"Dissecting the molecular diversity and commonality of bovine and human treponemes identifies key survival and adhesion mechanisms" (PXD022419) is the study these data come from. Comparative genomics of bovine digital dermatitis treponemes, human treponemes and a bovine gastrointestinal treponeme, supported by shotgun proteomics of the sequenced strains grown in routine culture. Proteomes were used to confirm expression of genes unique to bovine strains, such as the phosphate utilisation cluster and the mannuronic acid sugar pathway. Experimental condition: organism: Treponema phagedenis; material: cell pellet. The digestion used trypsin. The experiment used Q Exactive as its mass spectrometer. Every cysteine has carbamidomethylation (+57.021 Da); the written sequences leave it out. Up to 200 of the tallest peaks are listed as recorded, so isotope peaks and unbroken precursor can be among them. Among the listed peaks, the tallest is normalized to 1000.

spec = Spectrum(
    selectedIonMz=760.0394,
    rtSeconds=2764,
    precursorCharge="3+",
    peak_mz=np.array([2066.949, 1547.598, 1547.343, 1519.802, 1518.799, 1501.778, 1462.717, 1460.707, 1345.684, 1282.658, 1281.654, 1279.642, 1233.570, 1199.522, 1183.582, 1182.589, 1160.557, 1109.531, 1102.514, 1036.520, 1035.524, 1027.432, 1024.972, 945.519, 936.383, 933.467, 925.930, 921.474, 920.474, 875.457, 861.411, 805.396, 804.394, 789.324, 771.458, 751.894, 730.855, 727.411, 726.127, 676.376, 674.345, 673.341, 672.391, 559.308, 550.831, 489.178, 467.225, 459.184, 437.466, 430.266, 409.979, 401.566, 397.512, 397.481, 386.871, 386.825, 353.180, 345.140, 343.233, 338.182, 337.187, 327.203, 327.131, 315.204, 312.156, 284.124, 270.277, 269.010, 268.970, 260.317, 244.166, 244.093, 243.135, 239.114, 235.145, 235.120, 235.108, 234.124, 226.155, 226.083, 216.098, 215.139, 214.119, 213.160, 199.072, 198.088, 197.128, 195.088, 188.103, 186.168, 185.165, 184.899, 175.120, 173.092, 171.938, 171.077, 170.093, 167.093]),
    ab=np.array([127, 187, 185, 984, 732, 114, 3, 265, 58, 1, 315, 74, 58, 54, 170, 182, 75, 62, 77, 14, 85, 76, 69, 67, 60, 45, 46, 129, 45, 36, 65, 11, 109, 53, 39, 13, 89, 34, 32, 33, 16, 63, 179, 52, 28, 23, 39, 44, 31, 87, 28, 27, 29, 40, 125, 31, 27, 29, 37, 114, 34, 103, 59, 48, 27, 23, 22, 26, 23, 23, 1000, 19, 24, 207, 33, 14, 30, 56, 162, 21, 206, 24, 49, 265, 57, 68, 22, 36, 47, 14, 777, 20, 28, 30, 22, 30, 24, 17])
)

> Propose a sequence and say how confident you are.
IVNTENFN[Deamidated]GKDCNVIESVPK
Probability correct: 0.99
Lower-ranked matches: none

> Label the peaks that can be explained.
y2 = 244.166; y3 = 343.233; y4 = 430.266; y5 = 559.308; y6 = 672.391; y7 = 771.458; y10 = 1160.557; y12 = 1345.684; y12++ = 673.341; y13 = 1460.707; y13++ = 730.855; y14++ = 804.394; y15++ = 861.411; y16++ = 925.930; b2 = 213.160; b3 = 327.203; b11 = 1233.570; y2-H2O = 226.155; y18-NH3++ = 1024.972; a2 = 185.165; internal-NTE-H2O = 327.131; internal-NTE = 345.140; internal-NTEN = 459.184; internal-DCNV = 489.178; a2 13C = 186.168

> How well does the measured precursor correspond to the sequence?
Against the calculated m/z of 760.0388, the error is +0.7 ppm.

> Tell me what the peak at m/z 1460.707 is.
The ion at m/z 1460.707 is y13, corresponding to the last 13 residues (NGKDCNVIESVPK), charge 1+.